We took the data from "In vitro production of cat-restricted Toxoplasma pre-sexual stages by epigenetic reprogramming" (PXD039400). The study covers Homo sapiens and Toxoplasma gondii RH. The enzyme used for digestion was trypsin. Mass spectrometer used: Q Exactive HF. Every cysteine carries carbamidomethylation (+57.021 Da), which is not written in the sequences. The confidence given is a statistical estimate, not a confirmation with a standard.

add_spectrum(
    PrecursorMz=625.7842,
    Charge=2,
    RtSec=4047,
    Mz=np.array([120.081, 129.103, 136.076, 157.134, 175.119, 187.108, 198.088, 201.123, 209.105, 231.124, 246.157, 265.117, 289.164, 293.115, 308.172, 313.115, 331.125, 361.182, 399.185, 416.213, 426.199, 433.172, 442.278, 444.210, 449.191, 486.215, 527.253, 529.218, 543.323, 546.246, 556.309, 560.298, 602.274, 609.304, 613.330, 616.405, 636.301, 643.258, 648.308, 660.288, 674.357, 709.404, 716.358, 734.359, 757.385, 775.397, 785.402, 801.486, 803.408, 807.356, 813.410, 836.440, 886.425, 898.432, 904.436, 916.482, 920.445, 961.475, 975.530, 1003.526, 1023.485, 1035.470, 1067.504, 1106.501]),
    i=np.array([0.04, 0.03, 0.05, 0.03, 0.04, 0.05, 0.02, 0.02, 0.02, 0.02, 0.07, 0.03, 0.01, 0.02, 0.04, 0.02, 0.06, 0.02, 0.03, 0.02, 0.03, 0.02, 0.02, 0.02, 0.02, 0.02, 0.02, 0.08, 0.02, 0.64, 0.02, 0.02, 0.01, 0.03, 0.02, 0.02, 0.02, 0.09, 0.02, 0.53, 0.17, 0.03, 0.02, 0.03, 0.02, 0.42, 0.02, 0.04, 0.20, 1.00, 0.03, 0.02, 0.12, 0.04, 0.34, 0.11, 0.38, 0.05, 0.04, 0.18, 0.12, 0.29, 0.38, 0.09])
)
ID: GSADLFNPCGGR (99%)
Mods: only the fixed ones | Formula: C51H79N17O18S | Mass error: +2.3 ppm | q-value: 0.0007 | Stretches of unproven order: G1-S2
Annotation:
y(7)+ 807.356
y(5)+ 546.246
y(6)+ 660.288
y(8)+ 920.445
y(9)+ 1035.470
y(10)+ 1106.501
y(6)-NH3+ 643.258
y(5)-NH3+ 529.218
b(4)+ 331.125
y(1)+ 175.119
imm. F 120.081
b(5)-H2O+ 426.199
b(3)-H2O+ 198.088
b(4)-H2O+ 313.115
b(5)+ 444.210
y(4)+ 449.191
a(5)+ 416.213
y(3)+ 289.164